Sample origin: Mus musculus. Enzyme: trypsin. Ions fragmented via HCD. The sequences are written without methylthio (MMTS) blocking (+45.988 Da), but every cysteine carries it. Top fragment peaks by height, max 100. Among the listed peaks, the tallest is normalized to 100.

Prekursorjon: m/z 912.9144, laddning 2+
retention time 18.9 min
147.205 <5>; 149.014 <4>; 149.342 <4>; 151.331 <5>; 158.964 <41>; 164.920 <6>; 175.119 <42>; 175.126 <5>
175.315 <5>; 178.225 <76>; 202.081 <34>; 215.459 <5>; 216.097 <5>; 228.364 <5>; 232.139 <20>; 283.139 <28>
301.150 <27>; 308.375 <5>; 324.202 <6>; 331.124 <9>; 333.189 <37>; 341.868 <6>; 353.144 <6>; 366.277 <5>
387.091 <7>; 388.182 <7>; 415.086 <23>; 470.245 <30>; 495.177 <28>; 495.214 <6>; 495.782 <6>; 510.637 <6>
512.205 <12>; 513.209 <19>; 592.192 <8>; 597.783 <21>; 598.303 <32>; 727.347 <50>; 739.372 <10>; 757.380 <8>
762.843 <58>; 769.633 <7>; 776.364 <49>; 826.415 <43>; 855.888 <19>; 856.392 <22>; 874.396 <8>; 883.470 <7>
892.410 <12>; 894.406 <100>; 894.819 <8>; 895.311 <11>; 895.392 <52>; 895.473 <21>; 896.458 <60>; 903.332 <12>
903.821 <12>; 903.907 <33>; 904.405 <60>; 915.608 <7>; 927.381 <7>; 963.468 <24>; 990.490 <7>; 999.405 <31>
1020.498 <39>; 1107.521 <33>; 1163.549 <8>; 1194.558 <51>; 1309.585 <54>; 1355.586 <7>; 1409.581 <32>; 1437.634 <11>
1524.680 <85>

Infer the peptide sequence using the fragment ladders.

The uncharged mass of the precursor at m/z 912.9144 (2+) is 1823.814 Da.

y series (read from the C-terminus; start 19.018, water plus a proton):
y1 175.119: +156.101 = R
y2 232.139: +57.020 = G
y3 333.189: +101.050 = T
y4 470.245: +137.056 = H
y5 598.303: +128.058 = Q
y6 727.347: +129.044 = E
y7 826.415: +99.068 = V
y8 963.468: +137.053 = H
y9 1020.498: +57.030 = G
y10 1107.521: +87.023 = S
y11 1194.558: +87.037 = S
y12 1309.585: +115.027 = D
y13 1437.634: +128.049 = Q
y14 1524.680: +87.046 = S
Delta mass, final y ion to intact peptide (MH+): 300.14 = possibly H + Y, or N + W

Here is the b series, read from the N-terminus and starting from a proton (1.007):
b2 202.081: +201.074 = possibly N + S
b3 301.150: +99.069 = V
b4 388.182: +87.032 = S
b? 999.405: +611.223 = a gap (residues unknown)
b? 1355.586: +356.181 = a gap (residues unknown)

What the steps support is <gap 201.074>VSQDSSGHVEQHTGR; they leave the rest open.

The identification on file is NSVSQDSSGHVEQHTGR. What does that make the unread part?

Gap 201.074 -> NS (201.075)
The peptide's calculated mass is 1823.815 Da.

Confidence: almost certain, 99%
Assignments: {"1524.680": "y14", "904.405": "prec-NH3(2+)", "762.843": "y14(2+)", "1309.585": "y12", "1194.558": "y11", "727.347": "y6", "826.415": "y7", "175.119": "y1", "1020.498": "y9", "333.189": "y3", "202.081": "b2", "903.907": "prec-H2O(2+)", "1107.521": "y10", "598.303": "y5", "999.405": "b10", "470.245": "y4", "283.139": "b3-H2O", "301.150": "b3", "963.468": "y8", "856.392": "y16(2+) M+1", "597.783": "y11(2+)", "232.139": "y2", "855.888": "y16(2+)", "1437.634": "y13", "331.124": "internal SQD", "388.182": "b4", "1355.586": "b13", "216.097": "internal SQ"}